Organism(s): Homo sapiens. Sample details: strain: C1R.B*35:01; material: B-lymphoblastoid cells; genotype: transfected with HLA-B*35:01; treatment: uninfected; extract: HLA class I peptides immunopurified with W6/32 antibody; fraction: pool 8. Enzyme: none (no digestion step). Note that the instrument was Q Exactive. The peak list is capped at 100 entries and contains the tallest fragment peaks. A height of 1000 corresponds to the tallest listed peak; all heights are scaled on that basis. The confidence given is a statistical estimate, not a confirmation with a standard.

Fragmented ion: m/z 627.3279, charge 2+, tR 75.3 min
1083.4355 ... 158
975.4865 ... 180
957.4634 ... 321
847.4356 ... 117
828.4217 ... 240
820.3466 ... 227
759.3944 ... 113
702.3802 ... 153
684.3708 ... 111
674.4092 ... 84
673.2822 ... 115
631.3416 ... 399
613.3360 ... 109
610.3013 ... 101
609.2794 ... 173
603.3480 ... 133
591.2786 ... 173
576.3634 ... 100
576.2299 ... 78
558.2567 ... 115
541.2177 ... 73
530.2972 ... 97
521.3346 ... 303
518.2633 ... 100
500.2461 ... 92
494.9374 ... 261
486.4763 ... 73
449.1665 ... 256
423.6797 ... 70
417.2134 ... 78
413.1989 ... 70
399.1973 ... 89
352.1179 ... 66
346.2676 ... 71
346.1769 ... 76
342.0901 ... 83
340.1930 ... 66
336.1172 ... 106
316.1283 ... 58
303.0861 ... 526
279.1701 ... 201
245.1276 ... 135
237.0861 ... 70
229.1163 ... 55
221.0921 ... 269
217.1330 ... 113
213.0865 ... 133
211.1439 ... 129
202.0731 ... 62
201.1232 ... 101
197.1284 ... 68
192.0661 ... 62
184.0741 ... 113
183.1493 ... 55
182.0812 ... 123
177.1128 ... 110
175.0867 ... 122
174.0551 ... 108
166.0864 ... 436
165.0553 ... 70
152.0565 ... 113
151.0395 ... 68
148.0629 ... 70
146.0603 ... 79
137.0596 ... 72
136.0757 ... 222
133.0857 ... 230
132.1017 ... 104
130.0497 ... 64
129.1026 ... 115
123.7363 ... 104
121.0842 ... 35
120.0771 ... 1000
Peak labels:
- y1, 166.0864
- b6, 631.3416
- b10-H2O, 957.4634
- b9-H2O, 828.4217
- y2, 279.1701
- b10, 975.4865
- b7, 702.3802
- a6, 603.3480
- b8, 759.3944
- b7-H2O, 684.3708
- b6-H2O, 613.3360
- b5, 518.2633
- int(PFTAI), 530.2972
- b5-H2O, 500.2461
- int(PFTA), 417.2134
- b3, 346.1769
Rank 1: TPFTAIAGSEIF
Chance of being right: 99%
Molecular formula: C59H88N12O18 | Error: +5.8 ppm | Cleavages seen: 7 of 11 | Taxon: Homo sapiens | Precursor neutral mass: 1252.641 Da